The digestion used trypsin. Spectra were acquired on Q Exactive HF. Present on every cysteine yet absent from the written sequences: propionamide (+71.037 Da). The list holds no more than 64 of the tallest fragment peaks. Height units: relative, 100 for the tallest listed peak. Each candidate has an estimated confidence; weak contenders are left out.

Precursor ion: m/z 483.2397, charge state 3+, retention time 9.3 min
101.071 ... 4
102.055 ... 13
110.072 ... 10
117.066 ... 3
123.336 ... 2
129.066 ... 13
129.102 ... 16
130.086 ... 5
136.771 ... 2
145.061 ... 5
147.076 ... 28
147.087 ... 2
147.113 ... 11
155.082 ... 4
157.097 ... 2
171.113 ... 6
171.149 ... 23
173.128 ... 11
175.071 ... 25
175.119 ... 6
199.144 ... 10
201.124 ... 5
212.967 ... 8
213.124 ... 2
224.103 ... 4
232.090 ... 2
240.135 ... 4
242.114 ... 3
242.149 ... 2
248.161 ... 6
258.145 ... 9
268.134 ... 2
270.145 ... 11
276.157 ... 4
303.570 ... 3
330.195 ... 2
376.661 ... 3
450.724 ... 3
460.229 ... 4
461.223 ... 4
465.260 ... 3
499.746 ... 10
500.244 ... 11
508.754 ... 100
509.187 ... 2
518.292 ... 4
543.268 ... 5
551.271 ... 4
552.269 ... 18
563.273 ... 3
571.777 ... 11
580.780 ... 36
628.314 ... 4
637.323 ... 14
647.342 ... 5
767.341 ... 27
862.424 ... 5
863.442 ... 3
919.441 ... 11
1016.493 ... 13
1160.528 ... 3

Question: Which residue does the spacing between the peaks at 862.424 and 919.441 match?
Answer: With a residue mass of 57.021, glycine (G) matches the gap of 57.017.

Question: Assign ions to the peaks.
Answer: 147.113 (y1 +K) | 276.157 (y2 +E) | 518.292 (y4 +NK) | 862.424 (y7 +SQE) | 919.441 (y8 +G) | 460.229 (y8^2+) | 1016.493 (y9 +P) | 508.754 (y9^2+) | 552.269 (y10^2+ +S) | 580.780 (y11^2+ +G) | 637.323 (y12^2+ +L) | 175.071 (b2 +SS) | 129.102 (y1-H2O) | 130.086 (y1-NH3) | 258.145 (y2-H2O) | 499.746 (y9-H2O^2+) | 500.244 (y9-NH3^2+) | 543.268 (y10-H2O^2+) | 571.777 (y11-H2O^2+) | 628.314 (y12-H2O^2+) | 270.145 (b3-H2O) | 147.076 (a2) | 117.066 (int GS-CO) | 145.061 (int GS) | 155.082 (int PG) | 171.113 (int LG) | 173.128 (int SL-CO) | 201.124 (int SL) | 224.103 (int GSP-H2O) | 242.114 (int GSP) | 101.071 (immonium Q) | 102.055 (immonium E)

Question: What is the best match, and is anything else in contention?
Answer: SSLGSPGSQENKEK
Estimated probability: 99%
Alternative assignments: none found

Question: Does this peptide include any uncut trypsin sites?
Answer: The missed-cleavage count is 1, with no cut after K12.

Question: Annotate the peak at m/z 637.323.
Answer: Assignment for m/z 637.323: y12^2+, i.e. the last 12 residues (LGSPGSQENKEK), charge 2+.

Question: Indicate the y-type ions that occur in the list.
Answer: y1, y2, y4, y7, y8, y9, y10, y11 and y12.